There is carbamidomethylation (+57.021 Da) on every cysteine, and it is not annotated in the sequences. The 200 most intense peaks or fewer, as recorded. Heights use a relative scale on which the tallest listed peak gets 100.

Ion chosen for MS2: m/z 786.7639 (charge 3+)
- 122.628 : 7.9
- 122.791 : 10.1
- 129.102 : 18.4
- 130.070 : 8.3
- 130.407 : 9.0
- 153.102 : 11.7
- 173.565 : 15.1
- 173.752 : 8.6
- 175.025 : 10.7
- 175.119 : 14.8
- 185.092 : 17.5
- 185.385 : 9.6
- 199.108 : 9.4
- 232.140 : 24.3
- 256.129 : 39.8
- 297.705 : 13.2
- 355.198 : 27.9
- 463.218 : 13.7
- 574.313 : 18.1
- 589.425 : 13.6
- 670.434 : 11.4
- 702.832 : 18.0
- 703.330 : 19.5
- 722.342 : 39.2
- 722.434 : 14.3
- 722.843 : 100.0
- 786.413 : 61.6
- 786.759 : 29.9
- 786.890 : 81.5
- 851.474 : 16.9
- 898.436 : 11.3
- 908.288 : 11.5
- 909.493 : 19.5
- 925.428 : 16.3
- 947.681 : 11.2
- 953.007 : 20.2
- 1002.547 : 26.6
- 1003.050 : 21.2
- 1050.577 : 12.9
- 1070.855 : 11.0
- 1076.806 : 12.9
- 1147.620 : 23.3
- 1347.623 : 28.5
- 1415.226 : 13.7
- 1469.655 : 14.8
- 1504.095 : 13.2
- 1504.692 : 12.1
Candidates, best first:
  (+42.01)-AAAVVSGKDIEKPQAEISPIHR, probability 90%
PTMs: acetylation on the N-terminus; Precursor error: -0.2 ppm; Cleavages seen: 10 of 21; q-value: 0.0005; Precursor neutral mass: 2357.270 Da; Residues the ladder does not order: A1-A2, G7-K12, Q14-A15, I17-H21
Matched peaks:
175.12	y1
722.43	y6
851.47	y7
1050.58	y9
1147.62	y10
574.31	y10(2+)
909.49	y16(2+)
953.01	y17(2+)
1002.55	y18(2+)
185.09	b2
256.13	b3
355.20	b4
786.76	precursor(3+)
1003.05	y18(2+) isotope

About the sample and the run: The peptides result from digestion with trypsin. Instrument = Orbitrap Fusion.